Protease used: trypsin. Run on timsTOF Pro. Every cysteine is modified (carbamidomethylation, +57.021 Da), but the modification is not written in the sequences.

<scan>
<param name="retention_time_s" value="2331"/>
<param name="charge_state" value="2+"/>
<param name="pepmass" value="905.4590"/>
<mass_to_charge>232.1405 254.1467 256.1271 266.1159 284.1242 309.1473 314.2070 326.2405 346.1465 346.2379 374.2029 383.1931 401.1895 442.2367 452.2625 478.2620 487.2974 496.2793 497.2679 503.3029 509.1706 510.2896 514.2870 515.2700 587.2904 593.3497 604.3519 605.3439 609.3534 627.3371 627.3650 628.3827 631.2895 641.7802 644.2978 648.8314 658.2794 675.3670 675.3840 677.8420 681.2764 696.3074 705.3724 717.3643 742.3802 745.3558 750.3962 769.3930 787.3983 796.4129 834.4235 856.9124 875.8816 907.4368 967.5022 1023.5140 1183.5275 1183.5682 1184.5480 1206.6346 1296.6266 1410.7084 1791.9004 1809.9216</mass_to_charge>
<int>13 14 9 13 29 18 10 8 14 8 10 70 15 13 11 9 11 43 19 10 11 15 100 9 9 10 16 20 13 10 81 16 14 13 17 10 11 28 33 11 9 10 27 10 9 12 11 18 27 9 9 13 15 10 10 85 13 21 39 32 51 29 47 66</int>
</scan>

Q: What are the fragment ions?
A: [(232.1405, "y2 +GR"), (503.3029, "y5 +GTL"), (604.3519, "y6 +T"), (675.3840, "y7 +A"), (1023.5140, "y10 +GYQ"), (1183.5682, "y11 +C"), (1296.6266, "y12 +L"), (648.8314, "y12^2"), (705.3724, "y13^2 +L"), (514.2870, "b5"), (627.3650, "b6 +L"), (787.3983, "b7 +C"), (796.4129, "y15-H2O^2"), (284.1242, "b3-H2O"), (383.1931, "b4-H2O"), (496.2793, "b5-H2O"), (609.3534, "b6-H2O"), (769.3930, "b7-H2O"), (1809.9216, "parent"), (314.2070, "internal TVL")]

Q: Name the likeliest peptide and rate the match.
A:
  EATVLLCGYQATGTLGR, probability 99%